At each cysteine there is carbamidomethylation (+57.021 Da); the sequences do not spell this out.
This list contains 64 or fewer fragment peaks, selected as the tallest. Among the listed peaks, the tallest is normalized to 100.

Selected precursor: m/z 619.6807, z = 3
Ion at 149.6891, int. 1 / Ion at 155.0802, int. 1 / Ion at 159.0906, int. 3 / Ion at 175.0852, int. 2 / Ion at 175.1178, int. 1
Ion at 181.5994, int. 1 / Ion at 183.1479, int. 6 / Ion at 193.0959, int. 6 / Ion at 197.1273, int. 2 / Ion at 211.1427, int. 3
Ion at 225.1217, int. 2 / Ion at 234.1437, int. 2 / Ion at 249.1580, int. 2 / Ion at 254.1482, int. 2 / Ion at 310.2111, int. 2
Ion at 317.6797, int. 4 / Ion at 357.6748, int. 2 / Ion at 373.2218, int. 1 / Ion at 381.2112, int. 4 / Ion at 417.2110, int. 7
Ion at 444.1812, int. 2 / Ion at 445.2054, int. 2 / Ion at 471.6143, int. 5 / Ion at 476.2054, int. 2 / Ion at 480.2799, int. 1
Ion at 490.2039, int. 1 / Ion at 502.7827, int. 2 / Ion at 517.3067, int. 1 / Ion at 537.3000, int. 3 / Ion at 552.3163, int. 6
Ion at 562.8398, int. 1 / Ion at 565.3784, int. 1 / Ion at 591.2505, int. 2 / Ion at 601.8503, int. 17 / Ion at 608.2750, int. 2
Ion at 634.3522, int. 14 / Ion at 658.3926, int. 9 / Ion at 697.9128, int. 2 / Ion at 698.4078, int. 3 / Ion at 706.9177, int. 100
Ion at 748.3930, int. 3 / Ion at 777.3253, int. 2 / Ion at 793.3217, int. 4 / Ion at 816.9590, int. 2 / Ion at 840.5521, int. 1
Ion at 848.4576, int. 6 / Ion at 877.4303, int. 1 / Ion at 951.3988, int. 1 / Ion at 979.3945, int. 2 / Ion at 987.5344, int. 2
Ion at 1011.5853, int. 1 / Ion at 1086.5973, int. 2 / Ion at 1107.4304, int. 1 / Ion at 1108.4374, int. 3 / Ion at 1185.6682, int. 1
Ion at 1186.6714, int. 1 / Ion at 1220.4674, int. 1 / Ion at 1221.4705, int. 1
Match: [Glu->pyro-Glu]-EIGYPLVVRPSYVLGGR
How sure: likely
Interpreted peaks: 175.1178 y(1), 183.1479 PL-28 internal, 197.1273 a(2), 211.1427 PL internal, 225.1217 b(2), 254.1482 a(3), 310.2111 PLV internal, 417.2110 a(4), 445.2054 b(4), 502.7827 y(9)^2, 552.3163 y(10)^2, 565.3784 PLVVR internal, 601.8503 y(11)^2, 658.3926 y(12)^2, 697.9128 y(13)-18^2, 698.4078 y(13)-17^2, 706.9177 y(13)^2, 816.9590 y(15)^2, 848.4576 y(8), 987.5344 y(9)-17, 1086.5973 y(10)-17, 1185.6682 y(11)-17, 1186.6714 y(11)-17+i

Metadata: Protein cleavage by trypsin. Mass spectrometer: Orbitrap Fusion Lumos. Fragmentation method: HCD.